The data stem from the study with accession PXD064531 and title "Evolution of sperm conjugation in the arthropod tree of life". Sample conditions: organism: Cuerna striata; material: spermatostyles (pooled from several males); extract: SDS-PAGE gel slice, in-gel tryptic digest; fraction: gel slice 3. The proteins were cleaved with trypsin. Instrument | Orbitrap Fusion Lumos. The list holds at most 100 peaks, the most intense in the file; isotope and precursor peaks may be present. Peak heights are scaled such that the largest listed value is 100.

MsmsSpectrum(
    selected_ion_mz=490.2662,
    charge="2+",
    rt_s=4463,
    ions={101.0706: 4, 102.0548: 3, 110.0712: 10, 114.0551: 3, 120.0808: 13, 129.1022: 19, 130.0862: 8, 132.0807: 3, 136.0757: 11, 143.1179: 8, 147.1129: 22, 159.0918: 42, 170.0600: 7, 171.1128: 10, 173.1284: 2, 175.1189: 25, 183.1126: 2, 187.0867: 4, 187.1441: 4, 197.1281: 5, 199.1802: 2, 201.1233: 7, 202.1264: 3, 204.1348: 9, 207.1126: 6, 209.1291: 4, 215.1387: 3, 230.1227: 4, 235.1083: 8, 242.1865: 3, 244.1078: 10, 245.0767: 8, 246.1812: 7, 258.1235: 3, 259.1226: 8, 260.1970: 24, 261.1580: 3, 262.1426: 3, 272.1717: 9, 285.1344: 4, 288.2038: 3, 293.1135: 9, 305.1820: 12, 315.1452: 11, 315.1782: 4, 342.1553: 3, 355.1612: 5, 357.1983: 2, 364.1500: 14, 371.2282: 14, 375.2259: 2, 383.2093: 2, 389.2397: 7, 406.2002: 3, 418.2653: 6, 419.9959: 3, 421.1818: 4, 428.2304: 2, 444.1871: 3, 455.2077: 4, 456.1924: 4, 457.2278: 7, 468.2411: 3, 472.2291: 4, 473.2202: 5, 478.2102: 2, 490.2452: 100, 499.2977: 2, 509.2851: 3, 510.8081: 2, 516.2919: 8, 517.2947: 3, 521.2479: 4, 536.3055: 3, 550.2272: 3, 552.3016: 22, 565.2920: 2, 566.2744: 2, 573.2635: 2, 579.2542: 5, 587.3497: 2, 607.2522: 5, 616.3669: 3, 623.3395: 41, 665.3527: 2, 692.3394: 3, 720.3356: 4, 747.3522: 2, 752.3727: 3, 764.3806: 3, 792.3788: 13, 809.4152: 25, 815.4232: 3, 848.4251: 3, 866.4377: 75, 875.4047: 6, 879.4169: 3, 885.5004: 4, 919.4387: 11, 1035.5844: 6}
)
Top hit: IGWAYELK
Confidence in the match: 99%
Modifications: none | Molecular formula: C48H70N10O12 | Calculated monoisotopic mass: 978.5175 Da | Mass error: +0.4 ppm | Share of listed intensity explained: 49% | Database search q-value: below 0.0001 | Protein match: Fatty acid desaturase domain-containing protein (g.27732, A0A1B6GKP5) | Residues: 306-313
Fragment annotation:
147.1129 y1
260.1970 y2
389.2397 y3
552.3016 y4
623.3395 y5
809.4152 y6
866.4377 y7
171.1128 b2
428.2304 b4
720.3356 b6
129.1022 y1-H2O
130.0862 y1-NH3
242.1865 y2-H2O
371.2282 y3-H2O
848.4251 y7-H2O
143.1179 a2
692.3394 a6
207.1126 internal AY-CO
235.1083 internal AY
244.1078 internal GW
258.1235 internal WA
293.1135 internal YE
315.1452 internal GWA
364.1500 internal AYE
406.2002 internal YEL
478.2102 internal GWAY
550.2272 internal WAYE
102.0548 imm. E
136.0757 imm. Y
159.0918 imm. W